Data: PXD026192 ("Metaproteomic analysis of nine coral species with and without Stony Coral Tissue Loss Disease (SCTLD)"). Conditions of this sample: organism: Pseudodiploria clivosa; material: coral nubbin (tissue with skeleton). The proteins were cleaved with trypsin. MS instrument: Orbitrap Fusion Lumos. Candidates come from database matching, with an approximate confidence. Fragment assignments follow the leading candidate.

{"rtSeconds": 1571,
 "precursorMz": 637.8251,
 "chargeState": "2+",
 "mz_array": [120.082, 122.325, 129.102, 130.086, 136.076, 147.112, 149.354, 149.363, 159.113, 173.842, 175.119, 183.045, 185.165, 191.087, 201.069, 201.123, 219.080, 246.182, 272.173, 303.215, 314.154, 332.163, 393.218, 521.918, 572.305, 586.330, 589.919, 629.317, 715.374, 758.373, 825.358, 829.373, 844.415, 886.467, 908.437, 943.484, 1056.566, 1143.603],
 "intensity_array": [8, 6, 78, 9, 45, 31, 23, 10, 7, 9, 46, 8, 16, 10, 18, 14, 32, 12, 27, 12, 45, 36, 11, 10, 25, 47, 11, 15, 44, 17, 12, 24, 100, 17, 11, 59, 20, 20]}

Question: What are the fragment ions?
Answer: {"y7": 844.415, "y8": 943.484, "y5": 586.330, "y1": 175.119, "b3-H2O": 314.154, "y6": 715.374, "b3": 332.163, "b2": 219.080, "y10^2": 572.305, "y9": 1056.566, "y10": 1143.603, "b2-H2O": 201.069, "precursor-NH3^2": 629.317, "int SL": 201.123, "y2": 303.215, "a2": 191.087}

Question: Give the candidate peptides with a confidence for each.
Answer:
- MSLVEEGPEKR: 99%

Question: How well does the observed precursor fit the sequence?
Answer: The theoretical m/z is 637.8241, which gives an error of +1.6 ppm.

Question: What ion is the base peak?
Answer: The ion y7 accounts for m/z 844.415: the last 7 residues (EEGPEKR), charge 1+.